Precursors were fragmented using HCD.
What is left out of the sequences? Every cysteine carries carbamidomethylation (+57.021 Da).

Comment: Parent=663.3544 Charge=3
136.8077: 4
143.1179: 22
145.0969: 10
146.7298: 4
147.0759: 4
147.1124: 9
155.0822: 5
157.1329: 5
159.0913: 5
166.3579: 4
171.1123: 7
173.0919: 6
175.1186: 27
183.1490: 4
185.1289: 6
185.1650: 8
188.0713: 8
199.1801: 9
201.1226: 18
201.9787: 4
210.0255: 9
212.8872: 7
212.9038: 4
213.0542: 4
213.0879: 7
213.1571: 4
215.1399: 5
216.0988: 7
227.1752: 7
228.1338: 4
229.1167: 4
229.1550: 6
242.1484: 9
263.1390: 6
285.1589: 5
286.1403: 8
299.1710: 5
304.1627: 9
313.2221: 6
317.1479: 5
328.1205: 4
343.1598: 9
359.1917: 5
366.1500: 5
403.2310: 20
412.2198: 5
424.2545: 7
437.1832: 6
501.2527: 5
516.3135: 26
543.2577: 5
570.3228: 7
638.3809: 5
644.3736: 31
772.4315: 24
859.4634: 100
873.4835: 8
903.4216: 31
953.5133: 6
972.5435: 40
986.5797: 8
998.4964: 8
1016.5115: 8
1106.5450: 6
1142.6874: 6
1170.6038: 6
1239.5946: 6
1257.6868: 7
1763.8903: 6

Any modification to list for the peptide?
No reportable modification.

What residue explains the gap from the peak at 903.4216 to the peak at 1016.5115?
For a gap of 113.0899, the match is leucine or isoleucine (L/I), with residue mass 113.0841.

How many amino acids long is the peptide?
Peptide length = 19 residues.

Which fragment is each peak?
y1 +R = 175.1186; y2 +E = 304.1627; y3 +V = 403.2310; y4 +L = 516.3135; y5 +Q = 644.3736; y6 +Q = 772.4315; y7 +S = 859.4634; y8 +I = 972.5435; y11 +GDI = 1257.6868; b2 +TA = 173.0919; b4 +GS = 317.1479; b10 = 903.4216; b11 +I = 1016.5115; b2-H2O = 155.0822; b5-H2O = 412.2198; b6-H2O = 543.2577; b11-H2O = 998.4964; a2 = 145.0969; internal-GL-CO = 143.1179; internal-GL = 171.1123; internal-II-CO = 199.1801; internal-SL = 201.1226; internal-SQ = 216.0988; internal-II = 227.1752; internal-GLG = 228.1338; internal-DI = 229.1167; internal-QL = 242.1484; internal-LGD = 286.1403; internal-GLGD = 343.1598

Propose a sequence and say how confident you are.
  TAGSLMGLGDIISQQLVER 99%

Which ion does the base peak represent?
Peak at m/z 859.4634, assigned y7: the last 7 residues (SQQLVER), charge 1+.